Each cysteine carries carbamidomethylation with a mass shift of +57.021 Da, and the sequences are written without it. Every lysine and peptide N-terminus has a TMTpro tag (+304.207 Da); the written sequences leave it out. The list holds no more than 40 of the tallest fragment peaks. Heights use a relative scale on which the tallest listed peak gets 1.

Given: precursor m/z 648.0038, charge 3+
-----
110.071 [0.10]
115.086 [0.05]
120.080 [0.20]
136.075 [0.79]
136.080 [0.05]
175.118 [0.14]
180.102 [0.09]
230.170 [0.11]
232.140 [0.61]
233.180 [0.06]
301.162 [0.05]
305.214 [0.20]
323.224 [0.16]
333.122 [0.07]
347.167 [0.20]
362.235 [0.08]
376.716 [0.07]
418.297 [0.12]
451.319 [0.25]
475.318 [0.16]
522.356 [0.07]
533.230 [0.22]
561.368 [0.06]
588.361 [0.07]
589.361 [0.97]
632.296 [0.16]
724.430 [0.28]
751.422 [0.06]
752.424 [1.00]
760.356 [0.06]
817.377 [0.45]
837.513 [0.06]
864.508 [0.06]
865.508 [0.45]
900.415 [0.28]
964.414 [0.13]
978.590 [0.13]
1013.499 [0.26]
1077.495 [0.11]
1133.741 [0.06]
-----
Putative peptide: GLNYIIM(+15.99)GQVGEDGR (confident)
Mods: oxidation on M7 | Chemical formula: C77[13C]7H137N21[15N]2O27S | Calculated monoisotopic mass: 1940.9951 Da | Mass error: -2.8 ppm | Bonds covered: 13 of 14 | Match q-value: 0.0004 | From protein: Procollagen C-endopeptidase enhancer 2 (PCOLCE2, Q9UKZ9) | Location: 373-387 | Precursor neutral mass: 1940.990 Da
Assigned peaks:
-----
110.071 [0.10] [unknown]
115.086 [0.05] [unknown]
120.080 [0.20] [unknown]
136.075 [0.79] [imm. Y]
136.080 [0.05] [unknown]
175.118 [0.14] [y1]
180.102 [0.09] [unknown]
230.170 [0.11] [unknown]
232.140 [0.61] [y2]
233.180 [0.06] [unknown]
301.162 [0.05] [unknown]
305.214 [0.20] [cleaved tag]
323.224 [0.16] [unknown]
333.122 [0.07] [int(M(+15.99)GQ)]
347.167 [0.20] [y3]
362.235 [0.08] [b1]
376.716 [0.07] [unknown]
418.297 [0.12] [unknown]
451.319 [0.25] [unknown]
475.318 [0.16] [b2]
522.356 [0.07] [unknown]
533.230 [0.22] [y5]
561.368 [0.06] [a3]
588.361 [0.07] [unknown]
589.361 [0.97] [b3]
632.296 [0.16] [y6]
724.430 [0.28] [a4]
751.422 [0.06] [unknown]
752.424 [1.00] [b4]
760.356 [0.06] [y7]
817.377 [0.45] [y8]
837.513 [0.06] [a5]
864.508 [0.06] [unknown]
865.508 [0.45] [b5]
900.415 [0.28] [y9-CH4SO]
964.414 [0.13] [y9]
978.590 [0.13] [b6]
1013.499 [0.26] [y10-CH4SO]
1077.495 [0.11] [y10]
1133.741 [0.06] [unknown]
-----

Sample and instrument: Species: Homo sapiens. Digestion of the proteins employed trypsin. The instrument was Orbitrap Exploris 480, and the fragmentation method was HCD.